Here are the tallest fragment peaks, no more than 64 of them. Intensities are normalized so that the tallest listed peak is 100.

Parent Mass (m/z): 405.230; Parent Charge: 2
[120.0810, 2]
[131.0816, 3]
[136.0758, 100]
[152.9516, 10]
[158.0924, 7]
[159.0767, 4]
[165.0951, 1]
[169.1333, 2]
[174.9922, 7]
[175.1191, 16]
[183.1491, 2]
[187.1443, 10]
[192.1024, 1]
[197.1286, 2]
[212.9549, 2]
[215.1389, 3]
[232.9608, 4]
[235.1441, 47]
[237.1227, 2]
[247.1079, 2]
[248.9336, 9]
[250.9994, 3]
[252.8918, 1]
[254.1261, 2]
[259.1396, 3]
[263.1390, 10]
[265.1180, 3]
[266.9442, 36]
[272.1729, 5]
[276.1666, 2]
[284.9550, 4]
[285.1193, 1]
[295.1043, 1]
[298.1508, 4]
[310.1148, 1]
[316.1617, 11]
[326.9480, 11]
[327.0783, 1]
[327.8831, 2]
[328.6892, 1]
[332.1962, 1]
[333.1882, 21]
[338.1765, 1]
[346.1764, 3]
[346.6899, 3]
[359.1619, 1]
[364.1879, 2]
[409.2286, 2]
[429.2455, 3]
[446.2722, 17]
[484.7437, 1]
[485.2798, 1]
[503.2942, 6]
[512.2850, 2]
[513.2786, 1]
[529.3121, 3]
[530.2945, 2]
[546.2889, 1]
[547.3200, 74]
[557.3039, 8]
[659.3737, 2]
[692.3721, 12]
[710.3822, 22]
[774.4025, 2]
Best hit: VYTIGTR
How sure: 0.99
Mods: none
Formula: C36H60N10O11
Theoretical neutral mass: 808.4443 Da
Bond coverage: 6 of 6
Protein: Uroporphyrinogen decarboxylase (PTSG_12432, F2UCL6)
Residues: 376-382
Residues the ladder does not order: none
Labelled peaks: internal-GT-CO 131.0816, Imm-Y 136.0758, y(1)-NH3 158.0924, internal-GT 159.0767, y(1) 175.1191, internal-TI-CO 187.1443, internal-TI-H2O 197.1286, internal-TI 215.1389, a(2) 235.1441, internal-YT-CO 237.1227, internal-YT-H2O 247.1079, y(2)-NH3 259.1396, b(2) 263.1390, internal-YT 265.1180, y(2) 276.1666, y(3)-NH3 316.1617, y(3) 333.1882, b(3)-H2O 346.1764, y(6)-H2O(2+) 346.6899, b(3) 364.1879, y(4)-NH3 429.2455, y(4) 446.2722, y(5)-H2O 529.3121, y(5)-NH3 530.2945, y(5) 547.3200, y(6)-H2O 692.3721, y(6) 710.3822

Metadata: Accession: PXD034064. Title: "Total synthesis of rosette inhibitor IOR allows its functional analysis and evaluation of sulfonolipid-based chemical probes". Enzyme: trypsin.